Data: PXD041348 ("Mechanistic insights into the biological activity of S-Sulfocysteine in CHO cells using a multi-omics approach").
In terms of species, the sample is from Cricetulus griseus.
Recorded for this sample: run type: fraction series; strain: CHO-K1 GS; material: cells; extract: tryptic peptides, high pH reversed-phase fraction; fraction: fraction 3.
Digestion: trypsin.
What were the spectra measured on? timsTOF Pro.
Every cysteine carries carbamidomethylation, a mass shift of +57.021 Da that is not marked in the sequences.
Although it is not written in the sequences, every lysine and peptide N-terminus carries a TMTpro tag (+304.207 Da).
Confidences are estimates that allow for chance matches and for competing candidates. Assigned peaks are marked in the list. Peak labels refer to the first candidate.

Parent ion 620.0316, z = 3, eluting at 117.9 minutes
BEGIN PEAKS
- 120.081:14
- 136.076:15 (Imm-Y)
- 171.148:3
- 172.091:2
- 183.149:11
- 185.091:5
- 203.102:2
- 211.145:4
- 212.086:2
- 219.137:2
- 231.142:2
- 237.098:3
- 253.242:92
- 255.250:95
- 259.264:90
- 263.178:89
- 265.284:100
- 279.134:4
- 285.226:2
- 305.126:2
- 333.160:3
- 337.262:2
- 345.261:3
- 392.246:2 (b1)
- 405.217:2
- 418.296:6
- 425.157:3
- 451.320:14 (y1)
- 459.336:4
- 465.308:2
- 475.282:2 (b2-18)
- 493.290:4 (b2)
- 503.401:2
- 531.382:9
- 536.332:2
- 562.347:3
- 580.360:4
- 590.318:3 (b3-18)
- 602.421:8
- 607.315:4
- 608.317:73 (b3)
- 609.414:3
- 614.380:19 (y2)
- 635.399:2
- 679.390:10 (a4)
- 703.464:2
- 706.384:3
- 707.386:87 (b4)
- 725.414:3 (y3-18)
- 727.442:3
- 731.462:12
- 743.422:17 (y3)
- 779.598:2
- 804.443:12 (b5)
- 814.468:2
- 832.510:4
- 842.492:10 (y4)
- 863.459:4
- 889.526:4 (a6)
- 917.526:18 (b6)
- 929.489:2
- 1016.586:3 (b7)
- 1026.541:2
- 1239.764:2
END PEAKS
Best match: STDVPLVVEYK, probability 0.99
Theoretical neutral mass: 1857.0745 Da | Source protein: Proliferating cell nuclear antigen (PCNA, P57761) | Peptide ends: one end was not made by the enzyme